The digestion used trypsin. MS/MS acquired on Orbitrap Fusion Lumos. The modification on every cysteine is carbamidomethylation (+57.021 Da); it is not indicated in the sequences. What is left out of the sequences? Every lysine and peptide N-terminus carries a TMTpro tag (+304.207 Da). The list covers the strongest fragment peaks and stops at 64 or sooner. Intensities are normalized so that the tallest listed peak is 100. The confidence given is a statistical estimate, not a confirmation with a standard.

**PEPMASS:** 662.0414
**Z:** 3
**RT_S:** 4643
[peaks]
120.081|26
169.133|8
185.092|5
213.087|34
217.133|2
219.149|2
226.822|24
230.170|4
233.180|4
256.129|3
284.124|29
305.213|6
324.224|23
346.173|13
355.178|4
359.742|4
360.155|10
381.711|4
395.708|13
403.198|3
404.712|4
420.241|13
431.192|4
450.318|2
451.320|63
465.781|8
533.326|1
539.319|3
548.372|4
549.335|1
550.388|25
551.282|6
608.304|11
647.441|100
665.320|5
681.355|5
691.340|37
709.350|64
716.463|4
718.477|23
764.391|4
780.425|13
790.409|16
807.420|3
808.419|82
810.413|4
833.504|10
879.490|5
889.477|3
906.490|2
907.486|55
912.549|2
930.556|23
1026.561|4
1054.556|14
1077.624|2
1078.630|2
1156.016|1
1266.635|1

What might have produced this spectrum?
1. DMGTVVFPDAPVK, near certain, 99%

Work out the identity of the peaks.
immonium F 120.081; internal PD-CO 185.092; internal PD 213.087; internal PDA 284.124; cleaved tag 305.213; y(3)(2+) 324.224; y(4)(2+) 359.742; internal FPD 360.155; b(1) 420.241; internal FPDA 431.192; y(1) 451.320; y(6)(2+) 465.781; y(7)(2+) 539.319; y(2) 550.388; b(2) 551.282; b(3) 608.304; y(3) 647.441; a(4) 681.355; b(4)-H2O 691.340; b(4) 709.350; y(4) 718.477; a(5) 780.425; b(5)-H2O 790.409; b(5) 808.419; y(5) 833.504; a(6) 879.490; b(6)-H2O 889.477; b(6) 907.486; y(6)-H2O 912.549; y(6) 930.556; a(7) 1026.561; b(7) 1054.556; y(7) 1077.624; y(7)+i 1078.630; b(9) 1266.635

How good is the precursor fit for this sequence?
m/z calculated: 662.0405. Resulting error: +1.4 ppm.

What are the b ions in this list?
b1, b2, b3, b4, b5, b6, b7 and b9.

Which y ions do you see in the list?
y1, y2, y3, y4, y5, y6 and y7.